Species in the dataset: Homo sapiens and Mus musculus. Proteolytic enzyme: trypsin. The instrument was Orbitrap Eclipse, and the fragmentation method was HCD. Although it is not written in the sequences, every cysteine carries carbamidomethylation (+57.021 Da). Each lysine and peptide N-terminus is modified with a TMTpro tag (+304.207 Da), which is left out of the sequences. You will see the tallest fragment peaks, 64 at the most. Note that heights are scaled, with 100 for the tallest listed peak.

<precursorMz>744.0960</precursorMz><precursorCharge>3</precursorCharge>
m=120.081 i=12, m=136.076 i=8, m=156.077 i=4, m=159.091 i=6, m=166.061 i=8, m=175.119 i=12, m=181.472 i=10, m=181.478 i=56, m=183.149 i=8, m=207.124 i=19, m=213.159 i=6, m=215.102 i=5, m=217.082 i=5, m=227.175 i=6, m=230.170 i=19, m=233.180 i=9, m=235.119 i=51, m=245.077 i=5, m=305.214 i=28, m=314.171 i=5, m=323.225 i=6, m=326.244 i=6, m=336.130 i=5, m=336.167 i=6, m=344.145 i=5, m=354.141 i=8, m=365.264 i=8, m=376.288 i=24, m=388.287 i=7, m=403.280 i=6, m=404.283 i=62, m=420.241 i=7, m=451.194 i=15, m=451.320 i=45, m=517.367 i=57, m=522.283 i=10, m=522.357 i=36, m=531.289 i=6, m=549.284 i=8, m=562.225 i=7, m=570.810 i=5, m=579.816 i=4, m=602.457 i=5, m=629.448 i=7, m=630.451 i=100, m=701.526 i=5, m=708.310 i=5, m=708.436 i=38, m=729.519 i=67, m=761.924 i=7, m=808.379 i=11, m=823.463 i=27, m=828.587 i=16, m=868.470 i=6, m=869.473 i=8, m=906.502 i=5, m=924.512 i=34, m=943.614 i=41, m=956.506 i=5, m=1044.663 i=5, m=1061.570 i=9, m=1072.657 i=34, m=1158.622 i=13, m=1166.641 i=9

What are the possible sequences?
1. VLLVVDEPHTDWAK [99%]

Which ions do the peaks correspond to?
159.091  imm(W)
207.124  internal PH-CO
213.159  internal LV
215.102  internal VD
217.082  internal TD
227.175  internal LL
235.119  internal PH
245.077  internal DE
305.214  cleaved tag
314.171  internal VVD
326.244  internal LLV
336.130  internal HTD-H2O
336.167  internal PHT
344.145  internal VDE
354.141  internal HTD
376.288  a1+
404.283  b1+
451.194  internal PHTD
451.320  y1+
517.367  b2+
522.283  y6-H2O++
522.357  y2+
531.289  y6++
570.810  y7-H2O++
579.816  y7++
602.457  a3+
630.451  b3+
701.526  a4+
708.310  internal PHTDWA
708.436  y3+
729.519  b4+
761.924  b11++
823.463  y4+
828.587  b5+
906.502  y5-H2O+
924.512  y5+
943.614  b6+
1044.663  a7+
1061.570  y6+
1072.657  b7+
1158.622  y7+

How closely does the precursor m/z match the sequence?
Expected m/z 744.0958; deviation +0.3 ppm.

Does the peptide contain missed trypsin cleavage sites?
None.

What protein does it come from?
Synapsin-2 (Syn2, Q64332, Mus musculus), residues 116 to 129.

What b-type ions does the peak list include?
b1, b2, b3, b4, b5, b6, b7 and b11.